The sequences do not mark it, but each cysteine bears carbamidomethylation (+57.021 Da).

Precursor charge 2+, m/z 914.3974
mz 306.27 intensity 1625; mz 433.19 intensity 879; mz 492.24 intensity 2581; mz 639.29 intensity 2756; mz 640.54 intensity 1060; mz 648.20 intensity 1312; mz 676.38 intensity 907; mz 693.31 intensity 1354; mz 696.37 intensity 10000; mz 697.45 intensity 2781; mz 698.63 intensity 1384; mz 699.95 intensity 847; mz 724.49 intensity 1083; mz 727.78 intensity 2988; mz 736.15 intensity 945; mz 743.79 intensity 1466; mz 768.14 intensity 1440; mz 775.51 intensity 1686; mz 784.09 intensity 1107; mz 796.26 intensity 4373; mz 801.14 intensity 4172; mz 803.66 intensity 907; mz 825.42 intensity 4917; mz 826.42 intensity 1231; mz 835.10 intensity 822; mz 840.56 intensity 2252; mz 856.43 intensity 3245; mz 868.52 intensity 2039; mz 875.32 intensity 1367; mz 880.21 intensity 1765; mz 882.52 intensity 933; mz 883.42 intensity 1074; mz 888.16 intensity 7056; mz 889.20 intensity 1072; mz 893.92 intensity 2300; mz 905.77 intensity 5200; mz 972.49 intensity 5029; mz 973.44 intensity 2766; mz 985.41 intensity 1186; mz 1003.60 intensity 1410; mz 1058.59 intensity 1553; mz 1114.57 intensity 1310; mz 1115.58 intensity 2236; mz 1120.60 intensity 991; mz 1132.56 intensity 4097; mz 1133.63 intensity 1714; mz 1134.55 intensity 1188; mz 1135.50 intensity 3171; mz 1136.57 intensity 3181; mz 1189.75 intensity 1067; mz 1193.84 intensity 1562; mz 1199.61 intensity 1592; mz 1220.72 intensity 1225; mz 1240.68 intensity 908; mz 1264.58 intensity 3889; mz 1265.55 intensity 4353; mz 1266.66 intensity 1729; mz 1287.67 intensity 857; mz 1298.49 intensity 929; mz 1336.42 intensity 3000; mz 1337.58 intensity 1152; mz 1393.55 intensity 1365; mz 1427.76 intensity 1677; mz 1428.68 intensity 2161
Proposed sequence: IDATYEYFEGFGEMR (confident)
Modified residues: none; Precursor error: -1.0 ppm; Bond coverage: 10 of 14; From protein: Uncharacterized protein (B2M23_04915, A0AAC9QSQ8); Protein positions: 38-52; Species: Eubacterium limosum; Residues whose order the peaks leave open: I1-T4, M14-R15
Peak annotations: 306.27 y2, 492.24 y4, 639.29 y5, 693.31 b6, 696.37 y6, 697.45 y6 M+1, 825.42 y7, 826.42 y7 M+1, 856.43 b7, 905.77 precursor-H2O++, 972.49 y8, 973.44 y8 M+1, 985.41 b8-H2O, 1003.60 b8, 1114.57 b9-H2O, 1132.56 b9, 1133.63 b9 M+1, 1135.50 y9, 1264.58 y10, 1393.55 b12, 1427.76 y11

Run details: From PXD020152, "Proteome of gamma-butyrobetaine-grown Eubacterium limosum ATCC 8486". The sample derives from Eubacterium limosum. Enzyme: trypsin. Recorded on Orbitrap Fusion. Fragment tolerance: 0.5 m/z.